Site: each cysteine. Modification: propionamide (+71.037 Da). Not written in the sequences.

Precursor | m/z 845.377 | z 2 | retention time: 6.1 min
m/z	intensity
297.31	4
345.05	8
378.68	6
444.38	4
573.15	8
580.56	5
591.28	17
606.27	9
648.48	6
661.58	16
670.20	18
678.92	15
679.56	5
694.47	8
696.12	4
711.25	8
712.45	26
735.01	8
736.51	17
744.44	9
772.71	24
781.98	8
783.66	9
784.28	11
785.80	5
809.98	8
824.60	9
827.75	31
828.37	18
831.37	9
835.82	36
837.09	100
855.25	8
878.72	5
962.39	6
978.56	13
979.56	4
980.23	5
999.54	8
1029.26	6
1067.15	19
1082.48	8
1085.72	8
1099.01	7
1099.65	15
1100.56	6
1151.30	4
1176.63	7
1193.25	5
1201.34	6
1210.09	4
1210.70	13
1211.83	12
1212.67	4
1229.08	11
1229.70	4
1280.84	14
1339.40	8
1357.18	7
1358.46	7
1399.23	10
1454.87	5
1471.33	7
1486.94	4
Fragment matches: 712.45 -> y6, 827.75 -> y7, 1099.65 -> y10, 678.92 -> y12 2+, 736.51 -> y13 2+, 809.98 -> y14 2+, 591.28 -> b5, 978.56 -> b9, 1229.70 -> b11, 1486.94 -> b13, 772.71 -> b14 2+, 694.47 -> y6-H2O, 1082.48 -> y10-NH3, 1210.70 -> y11-H2O, 1454.87 -> y13-NH3, 979.56 -> b9 isotope, 1100.56 -> y10 isotope, 1211.83 -> y11-H2O isotope
Plausible peptides: {"AFDKETGNDNHQEGK": "99%"}
Modified residues: none
Calculated mass: 1688.7390 Da
Matched intensity: 32%
Cleavages seen: 9 of 14
Protein: Chaperone protein DnaJ (dnaJ, A0A4P9CCK5)
Organism: Eubacterium maltosivorans
Observed mass: 1688.739 Da
Order taken from the database: K4-E5, T6-N8, N10-H11, Q12-E13

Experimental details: Derived from Eubacterium maltosivorans. Experimental condition: material: cells; time: late exponential phase. enzyme=trypsin. The peptide ions were fragmented by CID; the mass spectrometer was LTQ Orbitrap. Fragment tolerance: 0.5 m/z.